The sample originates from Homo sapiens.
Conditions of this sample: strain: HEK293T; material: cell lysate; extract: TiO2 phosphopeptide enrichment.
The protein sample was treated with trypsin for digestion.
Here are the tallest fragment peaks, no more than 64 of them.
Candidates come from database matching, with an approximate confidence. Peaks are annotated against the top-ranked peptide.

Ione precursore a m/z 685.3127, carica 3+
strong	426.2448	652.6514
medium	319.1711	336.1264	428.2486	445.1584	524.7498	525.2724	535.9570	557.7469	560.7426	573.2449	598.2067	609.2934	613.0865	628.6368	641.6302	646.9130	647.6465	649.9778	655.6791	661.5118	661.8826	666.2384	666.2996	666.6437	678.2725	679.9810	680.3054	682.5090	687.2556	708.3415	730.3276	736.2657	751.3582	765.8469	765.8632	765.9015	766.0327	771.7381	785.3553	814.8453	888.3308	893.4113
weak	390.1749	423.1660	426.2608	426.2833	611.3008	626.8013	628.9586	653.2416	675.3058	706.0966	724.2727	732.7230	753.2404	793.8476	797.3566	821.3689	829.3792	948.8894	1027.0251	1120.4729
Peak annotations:
ion	m/z
y4	426.2448
precursor-H3PO4+++	652.6514
b16++	814.8453
b16-H3PO4++	765.8632
y14-NH3++	785.3553
y9++	524.7498
y16++	893.4113
b15-H3PO4++	708.3415
y15++	829.3792
y14++	793.8476
y7	821.3689
Proposed sequence: GGGPQAQSHGEARLS(+79.97)DPPGR
Probability correct: 0.65
Alternative assignments: GGGPQAQS(+79.97)HGEARLSDPPGR (prob. 0.25)
Same sequence; the site is what is uncertain.
Protein: 7SK snRNA methylphosphate capping enzyme (MEPCE, Q7L2J0)
Location: 87-106
Species: Homo sapiens